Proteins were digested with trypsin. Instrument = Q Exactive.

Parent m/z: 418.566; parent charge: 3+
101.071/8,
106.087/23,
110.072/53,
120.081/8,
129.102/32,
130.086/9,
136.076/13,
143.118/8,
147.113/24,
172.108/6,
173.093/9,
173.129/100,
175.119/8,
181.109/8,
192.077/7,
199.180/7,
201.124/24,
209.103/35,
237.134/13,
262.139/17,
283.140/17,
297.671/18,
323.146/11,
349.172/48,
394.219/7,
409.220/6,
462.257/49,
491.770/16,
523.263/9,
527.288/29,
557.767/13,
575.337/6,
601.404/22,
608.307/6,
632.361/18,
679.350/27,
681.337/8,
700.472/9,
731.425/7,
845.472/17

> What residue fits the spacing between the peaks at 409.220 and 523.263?
Here the gap is 114.043, a match for asparagine (N) with its residue mass of 114.043.

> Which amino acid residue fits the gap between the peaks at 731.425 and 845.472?
A residue mass of 114.043, that of asparagine (N), matches the observed gap of 114.047.

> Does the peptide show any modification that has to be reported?
The answer is no.

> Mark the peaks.
147.113 [y1], 262.139 [y2], 349.172 [y3], 462.257 [y4], 575.337 [y5], 632.361 [y6], 731.425 [y7], 845.472 [y8], 491.770 [y9++], 527.288 [y10++], 201.124 [b2], 409.220 [b4], 523.263 [b5], 679.350 [b7], 129.102 [y1-H2O], 130.086 [y1-NH3], 173.129 [a2], 181.109 [internal AH-CO], 209.103 [internal AH], 323.146 [internal AHN], 110.072 [imm H]

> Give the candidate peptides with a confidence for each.
SLAHNVGIISDK (99%)

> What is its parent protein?
Disintegrin and metalloproteinase domain-containing protein 22 (Adam22, Q9R1V6), residues 371 to 382.